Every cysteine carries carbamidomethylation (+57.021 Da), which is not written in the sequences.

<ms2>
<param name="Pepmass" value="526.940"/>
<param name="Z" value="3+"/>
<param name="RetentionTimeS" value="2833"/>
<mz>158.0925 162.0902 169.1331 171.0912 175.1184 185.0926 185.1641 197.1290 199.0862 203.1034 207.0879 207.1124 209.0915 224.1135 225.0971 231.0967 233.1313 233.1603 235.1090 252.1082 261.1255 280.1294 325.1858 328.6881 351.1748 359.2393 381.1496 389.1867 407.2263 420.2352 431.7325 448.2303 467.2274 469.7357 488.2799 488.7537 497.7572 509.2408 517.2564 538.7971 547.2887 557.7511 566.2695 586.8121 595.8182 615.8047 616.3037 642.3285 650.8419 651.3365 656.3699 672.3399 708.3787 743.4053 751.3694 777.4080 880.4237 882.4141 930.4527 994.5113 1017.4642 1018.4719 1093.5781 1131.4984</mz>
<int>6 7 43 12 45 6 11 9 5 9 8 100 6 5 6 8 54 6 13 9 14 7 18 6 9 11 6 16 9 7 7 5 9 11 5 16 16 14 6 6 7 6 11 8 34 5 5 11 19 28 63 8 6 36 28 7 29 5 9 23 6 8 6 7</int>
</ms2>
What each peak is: 175.1184 y1 | 359.2393 y3 | 488.2799 y4 | 656.3699 y6 | 328.6881 y6^2+ | 743.4053 y7 | 994.5113 y10 | 497.7572 y10^2+ | 1093.5781 y11 | 547.2887 y11^2+ | 595.8182 y12^2+ | 261.1255 b2 | 389.1867 b3 | 642.3285 b6 | 158.0925 y1-17 | 431.7325 y8-18^2+ | 488.7537 y10-18^2+ | 586.8121 y12-18^2+ | 650.8419 y13-18^2+ | 651.3365 y13-17^2+ | 197.1290 b2-64 | 325.1858 b3-64 | 233.1313 a2 | 185.0926 internal-SP | 207.0879 internal-HS-18 | 225.0971 internal-HS | 252.1082 internal-GGH | 351.1748 internal-VGGH | 448.2303 internal-PVGGH
Suggested sequence: M[Oxidation]LQPVGGHSPAEALR (confidence 0.99)
Elemental formula: C67H111N21O21S | Matched intensity: 53% | Bond coverage: 10 of 14 | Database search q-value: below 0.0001

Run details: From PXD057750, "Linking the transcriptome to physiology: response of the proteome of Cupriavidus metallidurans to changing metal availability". The sample was taken from Cupriavidus metallidurans CH34. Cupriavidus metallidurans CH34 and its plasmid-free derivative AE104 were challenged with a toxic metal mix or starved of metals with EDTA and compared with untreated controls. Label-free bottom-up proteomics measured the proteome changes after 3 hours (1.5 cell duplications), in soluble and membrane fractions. Enzyme used for proteolysis: trypsin. Fragmentation: HCD; instrument: Orbitrap Exploris 480.